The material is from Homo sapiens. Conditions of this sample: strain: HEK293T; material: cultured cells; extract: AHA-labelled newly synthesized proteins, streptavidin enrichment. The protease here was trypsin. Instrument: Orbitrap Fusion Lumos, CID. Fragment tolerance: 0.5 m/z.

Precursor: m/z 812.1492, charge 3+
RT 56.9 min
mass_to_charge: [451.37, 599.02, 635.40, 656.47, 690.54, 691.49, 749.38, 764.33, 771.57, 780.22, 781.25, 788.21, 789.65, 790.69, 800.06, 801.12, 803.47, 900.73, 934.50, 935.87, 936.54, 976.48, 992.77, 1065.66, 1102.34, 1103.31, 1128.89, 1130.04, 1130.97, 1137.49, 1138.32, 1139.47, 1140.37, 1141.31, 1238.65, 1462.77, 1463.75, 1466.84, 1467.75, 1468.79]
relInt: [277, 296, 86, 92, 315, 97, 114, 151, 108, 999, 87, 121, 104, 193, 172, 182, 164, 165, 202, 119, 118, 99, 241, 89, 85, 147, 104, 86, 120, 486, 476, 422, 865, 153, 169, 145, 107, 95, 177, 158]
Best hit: [+304.2071]-GFSLLATEDK[+304.2071]EALK[+304.2071]
Chance of being right: 0.99
Could also be: nothing close
Mods: a TMTpro tag on the N-terminus, a TMTpro tag on K10 and a TMTpro tag on K14
Chemical formula: C92[13C]21H187N19[15N]6O32
Theoretical neutral mass: 2433.4301 Da
Explained intensity: 22%
Bonds covered: 7 of 13
From protein: Poly [ADP-ribose] polymerase 1 (PARP1, P09874)
Location: 183-196
Taxon: Homo sapiens
Measured neutral mass: 2433.426 Da
Order taken from the database: G1-A6, T7-E8
Ion assignments:
451.37	y1+
599.02	y5++
635.40	y3+
656.47	y6++
764.33	y4+
771.57	y8++
900.73	b11++
935.87	b12++
976.48	b7-H2O+
992.77	b13++
1238.65	b9+